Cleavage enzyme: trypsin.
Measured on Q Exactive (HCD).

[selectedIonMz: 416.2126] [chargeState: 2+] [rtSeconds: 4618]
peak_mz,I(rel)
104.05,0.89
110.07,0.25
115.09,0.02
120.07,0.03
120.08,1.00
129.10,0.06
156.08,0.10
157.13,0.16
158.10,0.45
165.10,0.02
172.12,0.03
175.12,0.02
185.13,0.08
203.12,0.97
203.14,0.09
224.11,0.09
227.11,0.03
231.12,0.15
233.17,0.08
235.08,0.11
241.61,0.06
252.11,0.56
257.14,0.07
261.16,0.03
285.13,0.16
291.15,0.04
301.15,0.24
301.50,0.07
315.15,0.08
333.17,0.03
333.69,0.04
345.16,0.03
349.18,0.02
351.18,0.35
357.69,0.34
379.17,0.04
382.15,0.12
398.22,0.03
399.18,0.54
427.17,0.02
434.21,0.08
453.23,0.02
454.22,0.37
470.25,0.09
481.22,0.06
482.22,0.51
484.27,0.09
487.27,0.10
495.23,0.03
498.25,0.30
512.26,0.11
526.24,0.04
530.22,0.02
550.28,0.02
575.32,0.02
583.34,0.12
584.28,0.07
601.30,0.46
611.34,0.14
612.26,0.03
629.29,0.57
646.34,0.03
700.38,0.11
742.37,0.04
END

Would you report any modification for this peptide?
No, none to report.

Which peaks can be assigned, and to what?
{"104.05": "imm(M)", "110.07": "imm(H)", "120.08": "imm(F)", "185.13": "y2-18", "203.12": "a2", "203.14": "y2", "224.11": "int. NH-28", "231.12": "b2", "233.17": "int. FI-28", "241.61": "b4^2", "252.11": "int. NH", "257.14": "int. HF-28", "261.16": "int. FI", "285.13": "int. HF", "315.15": "b5^2", "345.16": "b3", "351.18": "int. VNH", "398.22": "int. HFI", "399.18": "int. NHF", "454.22": "a4", "482.22": "b4", "487.27": "y4", "498.25": "int. VNHF", "512.26": "int. NHFI", "601.30": "a5", "612.26": "b5-17", "629.29": "b5", "700.38": "y6", "742.37": "b6"}

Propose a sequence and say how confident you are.
MVNHFIA
ID confidence: 0.95
Could also be: none in contention